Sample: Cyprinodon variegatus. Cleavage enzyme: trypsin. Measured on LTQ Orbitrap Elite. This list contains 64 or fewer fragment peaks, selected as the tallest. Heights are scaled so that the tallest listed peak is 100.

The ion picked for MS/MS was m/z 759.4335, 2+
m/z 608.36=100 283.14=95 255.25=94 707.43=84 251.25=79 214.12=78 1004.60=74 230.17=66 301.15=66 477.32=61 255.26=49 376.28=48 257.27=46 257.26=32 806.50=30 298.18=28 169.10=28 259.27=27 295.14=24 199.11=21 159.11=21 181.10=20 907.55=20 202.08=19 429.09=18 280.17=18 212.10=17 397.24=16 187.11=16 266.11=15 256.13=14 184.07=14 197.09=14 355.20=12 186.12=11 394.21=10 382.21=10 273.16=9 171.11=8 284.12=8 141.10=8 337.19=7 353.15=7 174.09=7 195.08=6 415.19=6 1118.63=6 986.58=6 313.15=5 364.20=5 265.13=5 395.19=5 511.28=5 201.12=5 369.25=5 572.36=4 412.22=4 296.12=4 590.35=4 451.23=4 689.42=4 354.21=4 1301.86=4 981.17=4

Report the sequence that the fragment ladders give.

The precursor at m/z 759.4335 with charge 2+ has a neutral mass of 1516.852 Da.

y series read C-terminus first; origin at water plus a proton (19.018):
y1 376.28: +357.26 = K(+229.16)
y2 477.32: +101.04 = T
y3 608.36: +131.04 = M
y4 707.43: +99.07 = V
y5 806.50: +99.07 = V
y6 907.55: +101.05 = T
y7 1004.60: +97.05 = P
y8 1118.63: +114.03 = N
MH+ - last y ion: 399.23 = a stretch that the mass alone does not identify

The b-ion series, read from the N-terminus, with a start of 1.007 (one proton):
b2 214.12: +213.11 = a mass that would fit G + R, or N + V
b3 301.15: +87.03 = S

Joining the ladders at b 301.15 and y 1118.63: 99.09 = V

So far the sequence reads {213.11}SVNPTVVMTK[TMT6plex], with masses in place of the unread parts.

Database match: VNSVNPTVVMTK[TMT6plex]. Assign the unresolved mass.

- VN: calculated 213.111, observed 213.11
The whole peptide comes to 1516.849 Da, against 1516.852 measured.

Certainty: 0.99
Labelled peaks: 608.36 = y3+; 283.14 = b3-H2O+; 707.43 = y4+; 214.12 = b2+; 1004.60 = y7+; 230.17 = intact tag; 301.15 = b3+; 477.32 = y2+; 376.28 = y1+; 806.50 = y5+; 298.18 = internal PTV; 169.10 = internal SV-H2O; 295.14 = internal NPT-H2O; 199.11 = internal PT; 159.11 = internal SV-CO; 181.10 = internal PT-H2O; 907.55 = y6+; 202.08 = internal NS; 280.17 = internal PTV-H2O; 212.10 = internal NP; 397.24 = internal PTVV; 187.11 = internal SV; 184.07 = internal NS-H2O; 197.09 = b2-NH3+; 186.12 = a2+; 382.21 = b4-H2O+; 273.16 = a3+; 171.11 = internal PT-CO; 284.12 = b3-NH3+; 174.09 = internal NS-CO; 415.19 = internal NSVN; 1118.63 = y8+; 986.58 = y7-H2O+; 313.15 = internal NPT; 201.12 = internal TV; 412.22 = internal VNPT; 590.35 = y3-H2O+; 689.42 = y4-H2O+